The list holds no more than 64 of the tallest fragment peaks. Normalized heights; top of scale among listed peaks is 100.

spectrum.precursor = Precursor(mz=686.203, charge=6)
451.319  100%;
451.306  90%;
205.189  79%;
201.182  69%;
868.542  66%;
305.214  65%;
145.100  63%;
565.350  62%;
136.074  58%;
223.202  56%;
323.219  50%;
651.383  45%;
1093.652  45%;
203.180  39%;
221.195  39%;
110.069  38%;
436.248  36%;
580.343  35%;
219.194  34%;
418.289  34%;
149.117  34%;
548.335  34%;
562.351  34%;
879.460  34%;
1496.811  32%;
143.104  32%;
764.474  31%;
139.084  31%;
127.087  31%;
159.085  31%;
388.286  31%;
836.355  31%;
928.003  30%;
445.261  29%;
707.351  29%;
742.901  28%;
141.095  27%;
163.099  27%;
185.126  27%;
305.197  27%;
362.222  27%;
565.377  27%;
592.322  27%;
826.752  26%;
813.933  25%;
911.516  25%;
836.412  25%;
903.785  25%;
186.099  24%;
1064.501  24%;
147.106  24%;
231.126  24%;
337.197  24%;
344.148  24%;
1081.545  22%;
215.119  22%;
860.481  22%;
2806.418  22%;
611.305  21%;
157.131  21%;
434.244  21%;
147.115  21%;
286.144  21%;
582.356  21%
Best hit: [+304.2054]-MK[+304.2054]PEFENAAEVLHGEADSSGVLAAVDATVNK[+304.2054], probability 0.60
Measured neutral mass: 4111.174 Da
Peak annotations: 110.069 (imm. H), 436.248 (b1), 451.319 (y1), 548.335 (y2-NH3), 565.350 (y2), 742.901 (b7 2+), 813.933 (b9 2+), 868.542 (b2), 928.003 (b11 2+)

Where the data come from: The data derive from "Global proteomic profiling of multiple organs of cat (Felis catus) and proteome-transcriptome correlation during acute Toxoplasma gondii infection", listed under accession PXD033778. The sample material stems from Felis catus. Recorded for this sample: time: 7 days post-infection. The proteins had been digested by trypsin. Mass spectrometer: TripleTOF 5600.